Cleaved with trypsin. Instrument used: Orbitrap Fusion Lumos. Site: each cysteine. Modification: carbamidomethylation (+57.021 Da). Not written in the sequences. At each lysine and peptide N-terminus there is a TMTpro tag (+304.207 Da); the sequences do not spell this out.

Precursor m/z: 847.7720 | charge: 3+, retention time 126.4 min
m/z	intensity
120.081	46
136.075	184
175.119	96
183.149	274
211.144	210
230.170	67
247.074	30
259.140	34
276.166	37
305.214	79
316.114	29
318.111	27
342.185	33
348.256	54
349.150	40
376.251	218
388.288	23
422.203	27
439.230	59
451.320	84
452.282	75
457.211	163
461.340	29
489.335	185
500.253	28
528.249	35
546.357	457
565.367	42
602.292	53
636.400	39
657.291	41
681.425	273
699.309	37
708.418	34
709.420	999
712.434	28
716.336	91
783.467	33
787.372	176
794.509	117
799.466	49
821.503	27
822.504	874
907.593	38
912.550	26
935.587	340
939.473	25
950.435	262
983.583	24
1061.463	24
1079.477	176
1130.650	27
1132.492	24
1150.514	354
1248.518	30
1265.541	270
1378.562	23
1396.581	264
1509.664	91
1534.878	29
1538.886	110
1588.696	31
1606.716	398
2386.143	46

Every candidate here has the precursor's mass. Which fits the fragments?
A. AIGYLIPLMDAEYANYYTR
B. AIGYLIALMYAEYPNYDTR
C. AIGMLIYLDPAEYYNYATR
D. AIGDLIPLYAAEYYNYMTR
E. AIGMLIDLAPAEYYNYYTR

A, AIGYLIPLMDAEYANYYTR. The b and y ions that match come to 19 for A, 9 for B, 9 for C, 5 for D and 8 for E.

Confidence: 0.99
Peak assignments: Y immonium at 136.08, y(1) at 175.12, int IP-CO at 183.15, int IP at 211.14, int MD at 247.07, y(2)-NH3 at 259.14, y(2) at 276.17, whole tag at 305.21, int DAE at 316.11, int MDA at 318.11, int PLM at 342.19, a(1) at 348.26, int YAN at 349.15, b(1) at 376.25, y(3)-NH3 at 422.20, y(3) at 439.23, int PLMD at 457.21, a(2) at 461.34, b(2) at 489.34, int PLMDA at 528.25, b(3) at 546.36, y(4) at 602.29, int PLMDAE at 657.29, a(4) at 681.43, y(5)-NH3 at 699.31, b(4) at 709.42, y(5) at 716.34, y(6) at 787.37, a(5) at 794.51, b(5) at 822.50, a(6) at 907.59, b(6) at 935.59, y(7) at 950.44, y(8)-H2O at 1061.46, y(8) at 1079.48, y(9) at 1150.51, y(10)-NH3 at 1248.52, y(10) at 1265.54, y(11)-H2O at 1378.56, y(11) at 1396.58, y(12) at 1509.66, y(13)-H2O at 1588.70, y(13) at 1606.72